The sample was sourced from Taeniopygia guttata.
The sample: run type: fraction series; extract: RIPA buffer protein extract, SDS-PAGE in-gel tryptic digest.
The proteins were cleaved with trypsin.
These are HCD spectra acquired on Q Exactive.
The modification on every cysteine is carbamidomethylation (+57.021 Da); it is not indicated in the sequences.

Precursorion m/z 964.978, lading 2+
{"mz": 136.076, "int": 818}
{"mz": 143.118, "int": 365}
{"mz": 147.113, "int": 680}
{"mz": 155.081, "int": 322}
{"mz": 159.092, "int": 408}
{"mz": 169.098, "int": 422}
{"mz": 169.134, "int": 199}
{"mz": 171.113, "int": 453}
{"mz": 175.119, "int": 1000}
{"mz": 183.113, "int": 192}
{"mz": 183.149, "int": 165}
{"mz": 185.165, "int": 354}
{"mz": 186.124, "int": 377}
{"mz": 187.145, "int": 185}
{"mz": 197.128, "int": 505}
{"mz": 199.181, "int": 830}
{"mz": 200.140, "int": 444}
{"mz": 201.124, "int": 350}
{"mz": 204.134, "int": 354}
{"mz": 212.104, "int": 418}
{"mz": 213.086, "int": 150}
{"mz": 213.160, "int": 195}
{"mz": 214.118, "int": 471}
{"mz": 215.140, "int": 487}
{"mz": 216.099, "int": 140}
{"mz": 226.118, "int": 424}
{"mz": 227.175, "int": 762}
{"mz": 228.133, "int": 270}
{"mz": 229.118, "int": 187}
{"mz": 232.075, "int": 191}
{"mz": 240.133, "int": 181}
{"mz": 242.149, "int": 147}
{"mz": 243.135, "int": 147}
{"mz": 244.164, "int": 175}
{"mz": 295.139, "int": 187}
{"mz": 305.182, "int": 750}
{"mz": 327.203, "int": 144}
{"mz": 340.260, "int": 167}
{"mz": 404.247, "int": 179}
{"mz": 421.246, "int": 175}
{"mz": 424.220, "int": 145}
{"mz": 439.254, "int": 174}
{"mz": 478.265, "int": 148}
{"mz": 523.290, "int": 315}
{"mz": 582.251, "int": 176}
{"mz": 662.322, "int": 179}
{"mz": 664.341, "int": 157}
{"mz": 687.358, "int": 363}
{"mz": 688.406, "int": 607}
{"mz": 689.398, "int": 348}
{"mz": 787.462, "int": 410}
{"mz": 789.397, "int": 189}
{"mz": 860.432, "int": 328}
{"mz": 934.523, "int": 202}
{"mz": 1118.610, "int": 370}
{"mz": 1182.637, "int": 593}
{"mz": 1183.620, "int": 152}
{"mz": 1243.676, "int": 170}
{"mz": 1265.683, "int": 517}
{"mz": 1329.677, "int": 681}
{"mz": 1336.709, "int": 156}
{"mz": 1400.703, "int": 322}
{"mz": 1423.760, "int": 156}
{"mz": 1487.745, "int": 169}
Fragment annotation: 147.11 is y(1) | 200.14 is y(2)-18 | 201.12 is y(2)-17 | 226.12 is internal GPA | 305.18 is y(3) | 327.20 is internal NLV | 404.25 is y(4) | 582.25 is b(7)-18 | 688.41 is y(7) | 787.46 is y(8) | 934.52 is y(9) | 1118.61 is y(11)-64 | 1182.64 is y(11) | 1265.68 is y(12)-64 | 1329.68 is y(12) | 1336.71 is y(13)-64 | 1400.70 is y(13) | 1487.75 is y(14)
Candidates:
* TDGPASAFTM[+15.9949]FVGNLVSAK (confidence 0.99)
Mods: oxidation on M10; Chemical formula: C85H133N21O28S; Explained intensity: 34%; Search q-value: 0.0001; Precursor neutral mass: 1927.941 Da